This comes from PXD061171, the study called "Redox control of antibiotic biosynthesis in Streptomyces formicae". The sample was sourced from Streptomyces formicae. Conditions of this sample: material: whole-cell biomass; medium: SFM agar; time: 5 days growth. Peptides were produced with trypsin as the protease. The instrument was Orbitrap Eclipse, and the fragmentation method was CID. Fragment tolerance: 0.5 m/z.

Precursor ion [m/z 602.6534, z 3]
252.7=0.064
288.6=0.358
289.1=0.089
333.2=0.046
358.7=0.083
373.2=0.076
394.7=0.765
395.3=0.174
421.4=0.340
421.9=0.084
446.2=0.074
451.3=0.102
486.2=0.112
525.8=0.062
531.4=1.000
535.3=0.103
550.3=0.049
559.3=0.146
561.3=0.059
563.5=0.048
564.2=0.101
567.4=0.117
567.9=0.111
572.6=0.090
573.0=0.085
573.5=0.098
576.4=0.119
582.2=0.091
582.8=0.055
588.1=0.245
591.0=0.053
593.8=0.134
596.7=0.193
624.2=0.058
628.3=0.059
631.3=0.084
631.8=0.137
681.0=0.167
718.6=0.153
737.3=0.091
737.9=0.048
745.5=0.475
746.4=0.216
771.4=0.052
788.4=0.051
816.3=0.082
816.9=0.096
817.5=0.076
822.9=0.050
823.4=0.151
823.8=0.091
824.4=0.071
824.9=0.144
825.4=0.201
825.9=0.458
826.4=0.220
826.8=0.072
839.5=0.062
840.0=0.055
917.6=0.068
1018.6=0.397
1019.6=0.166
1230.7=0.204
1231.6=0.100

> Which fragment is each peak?
531.4: b7++ | 394.7: b4++ | 745.5: y6 | 1018.6: y9 | 288.6: b2++ | 746.4: y6 isotope | 1230.7: y11 | 596.7: precursor-H2O+++ | 681.0: b9++ | 1019.6: y9 isotope | 559.3: y5 or b2-NH3 | 576.4: b2 | 567.4: y10++ | 1231.6: y11 isotope | 737.3: b10++ | 421.9: y7-H2O++ | 816.3: b12++ | 373.2: y6++ | 446.2: y4 | 917.6: y8 | 624.2: b8++ | 771.4: b4-NH3 | 788.4: b4 | 333.2: y3

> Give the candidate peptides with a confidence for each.
[TMTpro]-RDPDTGDWLLTGR
Estimated confidence: almost certain

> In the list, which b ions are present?
b2, b4, b7, b8, b9, b10 and b12.